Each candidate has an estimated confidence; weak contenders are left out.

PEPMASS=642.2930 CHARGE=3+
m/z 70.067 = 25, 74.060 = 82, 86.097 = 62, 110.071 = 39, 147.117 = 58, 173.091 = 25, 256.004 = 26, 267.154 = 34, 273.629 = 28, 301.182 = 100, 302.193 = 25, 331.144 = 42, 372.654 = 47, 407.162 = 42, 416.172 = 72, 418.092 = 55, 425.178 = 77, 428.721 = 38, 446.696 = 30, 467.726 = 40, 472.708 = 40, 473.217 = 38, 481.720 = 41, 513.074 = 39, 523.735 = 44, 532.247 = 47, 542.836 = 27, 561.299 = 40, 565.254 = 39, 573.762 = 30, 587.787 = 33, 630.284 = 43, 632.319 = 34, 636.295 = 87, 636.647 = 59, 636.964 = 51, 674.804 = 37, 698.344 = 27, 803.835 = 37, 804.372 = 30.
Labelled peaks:
70.067 → P immonium
74.060 → y1(2+)
86.097 → L/I immonium
110.071 → H immonium
273.629 → b5(2+)
301.182 → y3
331.144 → b6(2+)
372.654 → b7-H2O(2+)
416.172 → b8-H2O(2+)
425.178 → b8(2+)
472.708 → b9-H2O(2+)
481.720 → b9(2+)
532.247 → b10(2+)
573.762 → b11-H2O(2+)
632.319 → y6
636.295 → precursor-H2O(3+)
Peptide candidates:
- AHEAHDTSLTTETTEPGK (0.90)
PTMs: none | Precursor error: -12.4 ppm | Matched intensity: 48% | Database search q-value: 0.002 | Protein match: Oleosin (BOLC9T53291H, A0A3P6DNC8) | Residues: 166-183 | Observed mass: 1923.857 Da

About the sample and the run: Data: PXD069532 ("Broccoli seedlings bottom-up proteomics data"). The sample was taken from Brassica oleracea var. italica. Protein extraction, Bradford quantification, in-gel/trypsin digestion; peptides separated on Agilent AdvanceBio Peptide Mapping column (water/acetonitrile/formic acid gradient) with Agilent 1290 HPLC coupled to 6550 iFunnel Q-TOF, ESI MS/MS. Sample details: material: seedlings. The proteins underwent trypsin digestion. The peptide ions were fragmented by HCD; the mass spectrometer was 6550 iFunnel Q-TOF LC/MS.